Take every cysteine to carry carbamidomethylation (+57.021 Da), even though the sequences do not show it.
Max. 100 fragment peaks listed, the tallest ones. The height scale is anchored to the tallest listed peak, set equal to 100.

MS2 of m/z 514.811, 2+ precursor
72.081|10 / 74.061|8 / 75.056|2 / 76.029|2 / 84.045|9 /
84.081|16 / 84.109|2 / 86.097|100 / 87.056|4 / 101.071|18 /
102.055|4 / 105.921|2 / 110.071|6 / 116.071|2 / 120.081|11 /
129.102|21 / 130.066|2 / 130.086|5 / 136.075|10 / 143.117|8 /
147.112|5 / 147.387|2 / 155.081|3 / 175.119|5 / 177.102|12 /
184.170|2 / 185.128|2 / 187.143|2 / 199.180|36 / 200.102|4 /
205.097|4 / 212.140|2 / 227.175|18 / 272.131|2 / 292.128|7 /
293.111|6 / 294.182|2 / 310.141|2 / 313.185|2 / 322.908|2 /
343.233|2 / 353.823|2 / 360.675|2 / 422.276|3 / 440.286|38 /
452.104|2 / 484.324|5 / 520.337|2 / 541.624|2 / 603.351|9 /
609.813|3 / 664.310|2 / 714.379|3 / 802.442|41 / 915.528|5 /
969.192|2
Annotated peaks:
86.097	imm(L/I)
802.442	y7+
440.286	y4+
199.180	a2+
129.102	y1-H2O+
101.071	imm(Q)
227.175	b2+
84.081	imm(K-NH3)
72.081	imm(V)
136.075	imm(Y)
84.045	imm(Q-NH3)
603.351	y5+
292.128	internal QY
147.112	y1+
915.528	y8+
130.086	y1-NH3+
200.102	internal AQ
422.276	y4-H2O+
714.379	y6-NH3+
294.182	internal PPV
185.128	internal LA
343.233	y3+
313.185	internal LAQ
Proposed sequence: ILAQYPPVK, probability 0.99
Monoisotopic mass: 1027.6066 Da; Intensity explained: 76%; Cleavages seen: 6 of 8; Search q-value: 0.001; Measured neutral mass: 1027.607 Da; Order taken from the database: A3-Q4, P7-V8

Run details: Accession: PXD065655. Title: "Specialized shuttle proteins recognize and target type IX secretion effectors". Species: Flavobacterium johnsoniae. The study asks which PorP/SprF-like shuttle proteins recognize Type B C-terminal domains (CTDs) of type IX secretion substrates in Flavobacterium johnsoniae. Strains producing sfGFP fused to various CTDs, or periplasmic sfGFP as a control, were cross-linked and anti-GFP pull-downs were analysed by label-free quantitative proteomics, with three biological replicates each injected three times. Conditions of this sample: strain: CJ1827 (streptomycin-resistant derivative of ATCC 17061); material: cell lysate; medium: Casitone Yeast Extract (CYE); extract: anti-GFP co-immunoprecipitation after DSSO cross-linking. The sample was digested using trypsin. Instrument used: Q Exactive Plus. Fragment peaks have been charge-reduced to 1+ wherever their charge could be determined.